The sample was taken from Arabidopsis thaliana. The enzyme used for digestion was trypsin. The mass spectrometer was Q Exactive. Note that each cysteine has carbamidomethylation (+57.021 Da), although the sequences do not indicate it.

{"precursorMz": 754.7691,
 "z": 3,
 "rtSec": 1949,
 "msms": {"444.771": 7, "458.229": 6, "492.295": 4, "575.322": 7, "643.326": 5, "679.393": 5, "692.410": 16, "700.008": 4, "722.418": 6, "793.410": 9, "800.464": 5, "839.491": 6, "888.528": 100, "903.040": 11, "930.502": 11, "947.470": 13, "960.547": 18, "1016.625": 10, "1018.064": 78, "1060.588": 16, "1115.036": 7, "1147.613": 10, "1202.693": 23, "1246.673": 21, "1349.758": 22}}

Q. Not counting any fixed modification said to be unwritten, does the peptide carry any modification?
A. None.

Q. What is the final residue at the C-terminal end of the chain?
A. The residue is arginine (R).

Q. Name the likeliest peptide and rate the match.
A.
1. VKDDKTLLFGEKPVTVFGIR (99%)

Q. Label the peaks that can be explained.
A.
* 444.77 = y8^2
* 458.23 = b4
* 492.30 = y4
* 692.41 = y6
* 800.46 = b7
* 888.53 = y8
* 903.04 = y16^2
* 960.55 = y17^2
* 1016.63 = y9
* 1018.06 = y18^2
* 1202.69 = y11
* 1246.67 = b11
* 1349.76 = y12